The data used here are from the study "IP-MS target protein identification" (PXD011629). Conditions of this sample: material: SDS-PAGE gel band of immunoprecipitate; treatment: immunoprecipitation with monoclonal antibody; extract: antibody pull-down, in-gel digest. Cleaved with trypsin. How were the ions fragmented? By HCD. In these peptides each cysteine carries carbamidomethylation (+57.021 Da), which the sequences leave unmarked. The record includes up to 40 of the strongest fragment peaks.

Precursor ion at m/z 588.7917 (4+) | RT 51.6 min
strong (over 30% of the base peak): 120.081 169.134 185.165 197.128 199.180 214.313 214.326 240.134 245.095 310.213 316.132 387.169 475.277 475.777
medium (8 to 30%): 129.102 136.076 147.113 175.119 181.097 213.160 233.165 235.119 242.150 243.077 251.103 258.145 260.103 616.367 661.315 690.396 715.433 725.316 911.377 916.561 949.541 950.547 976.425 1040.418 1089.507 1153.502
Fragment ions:
120.08  immonium F
240.13  b3-H2O
387.17  int. PM(+15.99)AA
316.13  int. PM(+15.99)A
310.21  int. PVL
175.12  y1
911.38  y7
1040.42  y8
661.32  y5-CH4SO
1153.50  y9
976.43  y8-CH4SO
725.32  y5
1089.51  y9-CH4SO
258.15  b3
Candidate peptides:
- GSLFPM(+15.99)AAPVLVIEADHHM(+15.99)ER: 0.90
Molecular formula: C103H162N28O31S2 | Mass error: -1.1 ppm | Backbone bonds with an ion: 6 of 20 | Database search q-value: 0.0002 | From protein: Thymidine kinase 2, mitochondrial (TK2, O00142) | Location: 223-243 | Organism: Homo sapiens | Residues the ladder does not order: G1-L3, F4-V12, A15-D16, H17-E20